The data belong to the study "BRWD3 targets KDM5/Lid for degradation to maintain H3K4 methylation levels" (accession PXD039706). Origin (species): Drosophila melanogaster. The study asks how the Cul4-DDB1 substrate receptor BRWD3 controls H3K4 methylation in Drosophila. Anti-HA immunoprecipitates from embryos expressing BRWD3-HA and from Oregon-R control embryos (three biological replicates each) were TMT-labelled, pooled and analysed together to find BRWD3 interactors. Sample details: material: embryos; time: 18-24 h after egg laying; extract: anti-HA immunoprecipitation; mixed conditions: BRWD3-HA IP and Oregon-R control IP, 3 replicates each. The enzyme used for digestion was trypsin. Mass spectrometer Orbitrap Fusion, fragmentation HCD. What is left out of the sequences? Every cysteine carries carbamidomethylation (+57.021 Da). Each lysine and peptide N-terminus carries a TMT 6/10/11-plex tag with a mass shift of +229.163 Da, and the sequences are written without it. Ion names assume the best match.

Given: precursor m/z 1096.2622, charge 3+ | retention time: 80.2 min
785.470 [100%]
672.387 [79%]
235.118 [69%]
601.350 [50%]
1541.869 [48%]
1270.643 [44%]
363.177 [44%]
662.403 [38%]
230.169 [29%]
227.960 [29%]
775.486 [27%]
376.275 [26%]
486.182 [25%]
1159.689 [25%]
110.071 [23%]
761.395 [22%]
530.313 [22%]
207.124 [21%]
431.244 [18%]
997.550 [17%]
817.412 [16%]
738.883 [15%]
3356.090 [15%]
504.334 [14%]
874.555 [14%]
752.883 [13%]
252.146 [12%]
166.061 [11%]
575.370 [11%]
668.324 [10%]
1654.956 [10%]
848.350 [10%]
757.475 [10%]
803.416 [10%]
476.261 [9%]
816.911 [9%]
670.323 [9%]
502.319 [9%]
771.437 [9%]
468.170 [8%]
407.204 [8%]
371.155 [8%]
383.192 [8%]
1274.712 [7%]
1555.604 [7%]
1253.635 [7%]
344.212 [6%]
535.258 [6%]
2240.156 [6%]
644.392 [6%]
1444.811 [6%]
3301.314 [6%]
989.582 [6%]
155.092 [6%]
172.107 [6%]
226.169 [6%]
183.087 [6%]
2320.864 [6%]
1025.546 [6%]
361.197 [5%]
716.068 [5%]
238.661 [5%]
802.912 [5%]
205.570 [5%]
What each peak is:
- 110.071: imm H
- 207.124: PH-CO internal
- 230.169: cleaved tag
- 235.118: PH internal
- 344.212: b1
- 363.177: PHQ internal
- 371.155: PDGT internal
- 376.275: y1
- 383.192: LPDG internal
- 431.244: b2
- 476.261: PHQL internal
- 486.182: PDGTD internal
- 502.319: a3
- 504.334: y2
- 530.313: b3
- 575.370: y3
- 601.350: b4
- 644.392: y4-H2O
- 662.403: y4
- 672.387: b5
- 752.883: b13++
- 757.475: y5-H2O
- 771.437: y13++
- 775.486: y5
- 785.470: b6
- 816.911: b14++
- 817.412: b14++ M+1
- 874.555: y6
- 989.582: y7
- 997.550: b8
- 1159.689: y9
- 1270.643: b11
- 1274.712: y10
- 1444.811: y12
- 1541.869: y13
- 1654.956: y14
Possible sequences:
1. NSVAALPDGTDPHQLPGLDGLDVLSAQK | near certain, 99%
Modified residues: only the fixed ones
Calculated mass: 3285.7611 Da
Explained intensity: 78%
Source protein: LD45449p (Dmel\CG9411, Q9VY31)
Position in protein: 828-855